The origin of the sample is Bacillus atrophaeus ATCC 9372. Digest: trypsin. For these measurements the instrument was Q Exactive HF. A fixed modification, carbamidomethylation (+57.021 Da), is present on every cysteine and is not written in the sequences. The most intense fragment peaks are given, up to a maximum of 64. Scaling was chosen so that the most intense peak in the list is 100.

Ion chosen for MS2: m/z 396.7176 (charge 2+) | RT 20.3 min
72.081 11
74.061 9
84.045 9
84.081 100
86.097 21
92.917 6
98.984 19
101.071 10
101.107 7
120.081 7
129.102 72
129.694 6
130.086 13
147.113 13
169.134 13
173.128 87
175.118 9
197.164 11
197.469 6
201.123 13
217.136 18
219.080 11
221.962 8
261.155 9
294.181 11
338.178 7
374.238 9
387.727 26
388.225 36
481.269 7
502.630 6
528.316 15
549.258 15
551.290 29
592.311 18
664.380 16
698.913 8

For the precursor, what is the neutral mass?
791.421 Da, which is the difference m/z − 1.00728 multiplied by 2.

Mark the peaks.
72.081 (V immonium) | 74.061 (a1) | 84.081 (K-NH3 immonium) | 86.097 (L/I immonium) | 101.107 (K immonium) | 129.102 (y1-H2O) | 130.086 (y1-NH3) | 147.113 (y1) | 173.128 (a2) | 201.123 (b2) | 261.155 (y2) | 374.238 (y3) | 528.316 (y5-CH4SO) | 592.311 (y5)

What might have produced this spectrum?
TVAM[Oxidation]INK 99%

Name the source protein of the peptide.
Methionine--tRNA ligase (metG, A0ABM5M3D2), residues 374 to 380.

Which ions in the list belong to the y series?
y1, y2, y3 and y5.

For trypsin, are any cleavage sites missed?
None.